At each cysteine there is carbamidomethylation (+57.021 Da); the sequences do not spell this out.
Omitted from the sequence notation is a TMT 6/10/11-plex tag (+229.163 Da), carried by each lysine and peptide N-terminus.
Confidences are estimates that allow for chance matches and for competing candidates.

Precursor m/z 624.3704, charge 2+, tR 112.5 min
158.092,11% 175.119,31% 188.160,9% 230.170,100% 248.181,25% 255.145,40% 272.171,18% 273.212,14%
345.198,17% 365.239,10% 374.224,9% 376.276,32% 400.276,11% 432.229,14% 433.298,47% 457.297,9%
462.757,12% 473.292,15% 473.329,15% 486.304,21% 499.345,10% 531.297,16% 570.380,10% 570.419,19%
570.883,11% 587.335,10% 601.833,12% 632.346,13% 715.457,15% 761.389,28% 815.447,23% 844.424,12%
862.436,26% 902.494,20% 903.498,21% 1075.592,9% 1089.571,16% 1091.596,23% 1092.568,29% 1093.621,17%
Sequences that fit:
- SGVNLDGK: almost certain, 99%
Modifications: only the fixed ones; Theoretical neutral mass: 1246.7287 Da; Matched intensity: 31%; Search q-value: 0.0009; Species: Homo sapiens; Precursor neutral mass: 1246.726 Da; Residues whose order the peaks leave open: S1-G2, L5-D6
Peak annotations:
  376.276 y(1) +K
  433.298 y(2) +G
  374.224 b(2) +SG
  473.292 b(3) +V
  587.335 b(4) +N
  815.447 b(6) +LD
  531.297 y(3)-NH3
  230.170 whole tag

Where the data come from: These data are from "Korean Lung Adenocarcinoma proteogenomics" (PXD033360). The specimen is from Homo sapiens. Sample conditions: material: lung tissue; clinical group: never-smoker lung adenocarcinoma without EGFR or ALK alteration; extract: tryptic peptides, high-pH reversed-phase fraction, global proteome; fraction: 18. The protease here was trypsin. These are HCD spectra acquired on Q Exactive.